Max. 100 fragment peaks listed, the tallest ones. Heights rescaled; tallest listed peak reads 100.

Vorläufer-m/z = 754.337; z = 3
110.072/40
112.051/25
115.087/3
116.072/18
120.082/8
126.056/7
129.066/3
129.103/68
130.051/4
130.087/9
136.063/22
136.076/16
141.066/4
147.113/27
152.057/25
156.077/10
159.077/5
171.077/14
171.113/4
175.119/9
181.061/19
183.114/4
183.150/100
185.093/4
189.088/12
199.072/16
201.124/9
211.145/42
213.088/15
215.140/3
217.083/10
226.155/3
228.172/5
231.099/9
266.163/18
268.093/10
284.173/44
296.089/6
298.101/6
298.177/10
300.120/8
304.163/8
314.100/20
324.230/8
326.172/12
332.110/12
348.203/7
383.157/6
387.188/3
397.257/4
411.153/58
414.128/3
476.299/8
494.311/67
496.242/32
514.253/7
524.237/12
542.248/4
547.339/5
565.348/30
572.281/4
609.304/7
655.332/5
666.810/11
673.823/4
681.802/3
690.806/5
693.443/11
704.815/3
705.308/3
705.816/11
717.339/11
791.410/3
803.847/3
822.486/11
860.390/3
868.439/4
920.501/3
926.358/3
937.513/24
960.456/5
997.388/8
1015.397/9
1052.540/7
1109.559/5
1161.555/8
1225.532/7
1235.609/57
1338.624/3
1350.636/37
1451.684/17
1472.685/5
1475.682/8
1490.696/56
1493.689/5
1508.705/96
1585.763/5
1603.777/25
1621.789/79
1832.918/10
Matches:
* ESDPILGTDGS[Phospho]GDDEKAPLHK 0.98
Mods: phosphorylation on S11; Theoretical neutral mass: 2259.9897 Da; Explained intensity: 66%; Backbone bonds with an ion: 14 of 20; From protein: Sodium/calcium exchanger membrane region domain-containing protein (A0A913XSM6); Residues the ladder does not order: E1-S2, P4-I5, G7-S11
Fragment assignments: 147.113 (y1); 284.173 (y2); 397.257 (y3); 494.311 (y4); 565.348 (y5); 693.443 (y6); 822.486 (y7); 937.513 (y8); 1052.540 (y9); 1109.559 (y10); 803.847 (y15 2+); 860.390 (y16 2+); 217.083 (b2); 332.110 (b3); 542.248 (b5); 655.332 (b6); 129.103 (y1-H2O); 130.087 (y1-NH3); 266.163 (y2-H2O); 476.299 (y4-H2O); 1235.609 (y12-H3PO4); 1350.636 (y13-H3PO4); 1451.684 (y14-H3PO4); 1508.705 (y15-H3PO4); 1621.789 (y16-H3PO4); 199.072 (b2-H2O); 314.100 (b3-H2O); 411.153 (b4-H2O); 524.237 (b5-H2O); 189.088 (a2); 514.253 (a5); 141.066 (internal GT-H2O); 159.077 (internal GT); 171.113 (internal LG); 183.150 (internal PI-CO); 185.093 (internal DP-CO); 211.145 (internal PI); 213.088 (internal DP); 300.120 (internal SDP); 324.230 (internal PIL); 326.172 (internal DPI); 348.203 (internal PLH); 387.188 (internal LGTD); 110.072 (immonium H)

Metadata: Taxonomy: Exaiptasia diaphana. Conditions of this sample: material: whole anemones; extract: TiO2 phosphopeptide enrichment after high pH fractionation. The proteins were cleaved with trypsin. Note that fragments of known charge are reported as if singly charged.